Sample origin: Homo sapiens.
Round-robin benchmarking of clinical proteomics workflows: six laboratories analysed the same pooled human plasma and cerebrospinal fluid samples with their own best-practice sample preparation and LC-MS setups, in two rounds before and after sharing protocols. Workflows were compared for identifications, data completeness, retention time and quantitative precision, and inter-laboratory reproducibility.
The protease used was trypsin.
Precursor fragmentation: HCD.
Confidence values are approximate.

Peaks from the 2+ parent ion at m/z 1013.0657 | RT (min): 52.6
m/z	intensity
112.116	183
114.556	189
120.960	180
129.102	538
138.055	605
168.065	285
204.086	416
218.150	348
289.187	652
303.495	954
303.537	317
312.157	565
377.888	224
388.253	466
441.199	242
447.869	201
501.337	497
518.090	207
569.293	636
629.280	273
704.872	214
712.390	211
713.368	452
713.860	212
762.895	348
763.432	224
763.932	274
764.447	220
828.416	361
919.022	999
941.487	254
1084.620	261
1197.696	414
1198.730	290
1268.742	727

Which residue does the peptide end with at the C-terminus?
K, that is, lysine.

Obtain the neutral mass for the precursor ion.
Applying (m/z − 1.00728) × 2 yields 2024.117 Da.

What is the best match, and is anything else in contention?
TSPVDEKALQDQLVLVAAK (99%)

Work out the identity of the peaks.
y2 218.150 | y3 289.187 | y4 388.253 | y5 501.337 | y10 1084.620 | y11 1197.696 | y12 1268.742 | y17++ 919.022 | b6 629.280 | b8 828.416 | b9 941.487 | b13++ 713.368 | b14++ 762.895 | y1-H2O 129.102 | int. PVD 312.157 | int. PVDE 441.199 | int. PVDEK 569.293

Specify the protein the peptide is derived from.
Angiotensinogen (AGT, P01019), residues 67 to 85.